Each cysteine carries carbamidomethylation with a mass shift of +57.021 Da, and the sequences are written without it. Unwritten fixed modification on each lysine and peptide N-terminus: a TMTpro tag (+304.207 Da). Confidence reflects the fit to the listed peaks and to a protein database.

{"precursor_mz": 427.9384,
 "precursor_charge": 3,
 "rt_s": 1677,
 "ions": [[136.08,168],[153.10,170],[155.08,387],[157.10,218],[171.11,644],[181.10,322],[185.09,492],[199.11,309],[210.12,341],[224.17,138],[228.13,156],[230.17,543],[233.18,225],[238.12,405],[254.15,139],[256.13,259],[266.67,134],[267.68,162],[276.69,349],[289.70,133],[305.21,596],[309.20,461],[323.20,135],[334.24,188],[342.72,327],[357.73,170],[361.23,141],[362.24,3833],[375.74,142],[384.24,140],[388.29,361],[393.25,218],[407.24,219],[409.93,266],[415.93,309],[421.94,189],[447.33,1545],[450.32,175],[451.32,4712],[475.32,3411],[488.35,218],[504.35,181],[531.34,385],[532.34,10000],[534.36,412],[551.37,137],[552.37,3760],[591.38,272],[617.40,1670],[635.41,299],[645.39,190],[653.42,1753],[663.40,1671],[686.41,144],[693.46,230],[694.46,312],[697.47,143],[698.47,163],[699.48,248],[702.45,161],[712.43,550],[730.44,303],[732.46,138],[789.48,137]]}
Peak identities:
* 451.32 = y1 +K
* 552.37 = y2 +T
* 276.69 = y2^2+
* 653.42 = y3 +T
* 375.74 = y4^2+ +P
* 362.24 = b1 +G
* 475.32 = b2 +I
* 532.34 = b3 +G
* 730.44 = b5 +PT
* 534.36 = y2-H2O
* 267.68 = y2-H2O^2+
* 635.41 = y3-H2O
* 732.46 = y4-H2O
* 789.48 = y5-H2O
* 712.43 = b5-H2O
* 334.24 = a1
* 447.33 = a2
* 504.35 = a3
* 702.45 = a5
* 421.94 = precursor-H2O^3+
* 155.08 = internal GP
* 171.11 = internal IG
* 181.10 = internal PT-H2O
* 199.11 = internal PT
* 238.12 = internal GPT-H2O
* 256.13 = internal GPT
* 305.21 = whole tag
Ranked matches:
  GIGPTTK (99%)
Mods: only the fixed ones | Backbone bonds with an ion: 6 of 6 | Organism: Mus musculus

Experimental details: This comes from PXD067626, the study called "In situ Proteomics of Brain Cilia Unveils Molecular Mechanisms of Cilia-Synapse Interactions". Source species: Mus musculus. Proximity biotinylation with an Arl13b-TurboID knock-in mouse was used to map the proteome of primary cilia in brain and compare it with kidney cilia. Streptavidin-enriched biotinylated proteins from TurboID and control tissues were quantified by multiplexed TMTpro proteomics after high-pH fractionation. Sample details: extract: streptavidin-enriched biotinylated proteins; fraction: fraction 8. Peptides were generated by digestion with trypsin. Fragmentation = HCD.